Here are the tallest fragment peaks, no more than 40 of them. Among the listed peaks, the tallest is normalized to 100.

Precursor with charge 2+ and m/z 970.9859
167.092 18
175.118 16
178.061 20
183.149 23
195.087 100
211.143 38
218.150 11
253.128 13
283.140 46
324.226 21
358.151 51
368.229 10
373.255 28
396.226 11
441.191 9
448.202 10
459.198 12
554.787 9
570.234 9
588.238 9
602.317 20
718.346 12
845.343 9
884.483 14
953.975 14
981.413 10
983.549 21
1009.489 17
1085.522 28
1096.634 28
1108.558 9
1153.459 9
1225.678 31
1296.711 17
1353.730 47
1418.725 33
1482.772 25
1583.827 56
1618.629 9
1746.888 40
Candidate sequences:
#1 GHYTEGAELVD(-18.01)SVLDVVR | tentative, 40%
#2 GHYTEGAELVDSVLD(-18.01)VVR | speculative, 35%
#3 GHYTEGAELVDS(-18.01)VLDVVR | speculative, 10%
Too few site-determining ions to place the modification firmly.
Measured neutral mass: 1939.957 Da
Assignments for the first candidate: 175.118 y1; 373.255 y3; 884.483 y8; 983.549 y9; 1096.634 y10; 1225.678 y11; 1296.711 y12; 1353.730 y13; 1482.772 y14; 1583.827 y15; 1746.888 y16; 195.087 b2; 358.151 b3; 459.198 b4; 588.238 b5; 845.343 b8; 441.191 b4-H2O; 570.234 b5-H2O; 718.346 b14-H2O++; 167.092 a2

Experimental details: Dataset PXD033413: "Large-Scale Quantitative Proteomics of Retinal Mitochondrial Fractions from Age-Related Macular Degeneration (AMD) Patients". The biological material was derived from Homo sapiens. Recorded for this sample: material: retinal pigment epithelium, organelle-enriched fraction; clinical group: early AMD (Minnesota Grading System stage 2). Protease used: trypsin. Note that the instrument was Orbitrap Fusion Lumos.